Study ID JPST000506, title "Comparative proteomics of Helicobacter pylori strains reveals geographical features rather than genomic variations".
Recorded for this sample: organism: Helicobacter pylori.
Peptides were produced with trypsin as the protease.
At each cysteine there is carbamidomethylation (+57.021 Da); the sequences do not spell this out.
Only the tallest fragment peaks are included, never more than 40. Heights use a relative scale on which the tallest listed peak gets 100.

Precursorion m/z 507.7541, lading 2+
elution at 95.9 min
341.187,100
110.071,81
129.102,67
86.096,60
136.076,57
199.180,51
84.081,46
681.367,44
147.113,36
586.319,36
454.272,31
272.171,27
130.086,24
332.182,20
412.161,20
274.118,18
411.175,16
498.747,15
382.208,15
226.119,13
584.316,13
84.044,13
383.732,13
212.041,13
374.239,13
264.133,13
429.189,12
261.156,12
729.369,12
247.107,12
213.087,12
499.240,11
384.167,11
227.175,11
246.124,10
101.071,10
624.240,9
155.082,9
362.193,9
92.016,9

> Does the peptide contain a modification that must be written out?
Negative.

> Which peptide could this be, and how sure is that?
1) QYHPDLNK 0.99

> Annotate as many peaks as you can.
Q-NH3 immonium (84.044) | K-NH3 immonium (84.081) | L/I immonium (86.096) | a1 (101.071) | H immonium (110.071) | y1-H2O (129.102) | y1-NH3 (130.086) | Y immonium (136.076) | y1 (147.113) | int PD (213.087) | y2 (261.156) | a2 (264.133) | b2-H2O (274.118) | y6²⁺ (362.193) | y3 (374.239) | b3-H2O (411.175) | b3-NH3 (412.161) | b3 (429.189) | parent-H2O²⁺ (498.747) | parent-NH3²⁺ (499.240) | y5 (586.319) | b5-NH3 (624.240)